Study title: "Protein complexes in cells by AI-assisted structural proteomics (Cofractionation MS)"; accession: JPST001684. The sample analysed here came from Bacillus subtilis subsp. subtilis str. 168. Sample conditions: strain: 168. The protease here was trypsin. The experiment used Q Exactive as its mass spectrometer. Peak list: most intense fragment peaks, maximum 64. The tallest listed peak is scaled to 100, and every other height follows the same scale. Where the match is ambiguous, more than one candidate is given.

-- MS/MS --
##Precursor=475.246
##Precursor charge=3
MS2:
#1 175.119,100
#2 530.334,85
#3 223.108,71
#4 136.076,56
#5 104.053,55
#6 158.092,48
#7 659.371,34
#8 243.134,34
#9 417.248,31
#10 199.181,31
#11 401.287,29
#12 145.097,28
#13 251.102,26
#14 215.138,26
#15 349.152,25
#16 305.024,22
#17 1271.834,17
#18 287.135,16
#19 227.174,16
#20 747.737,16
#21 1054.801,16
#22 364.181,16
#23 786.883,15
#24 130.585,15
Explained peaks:
- y1 +R, 175.119
- y3 +LE, 417.248
- y4 +L, 530.334
- y5 +E, 659.371
- b3 +NAY, 349.152
- y2-NH3, 287.135
- a2, 158.092
- int(TI), 215.138
- int(EL), 243.134
- imm M, 104.053
- imm Y, 136.076
First choice: NAYATIMELLER
Confidence in the match: probable
PTMs: none
Share of listed intensity explained: 62%
Cleavages seen: 5 of 11
Protein: Glutamate 5-kinase 1 (proB, P39820)
Residues: 115-126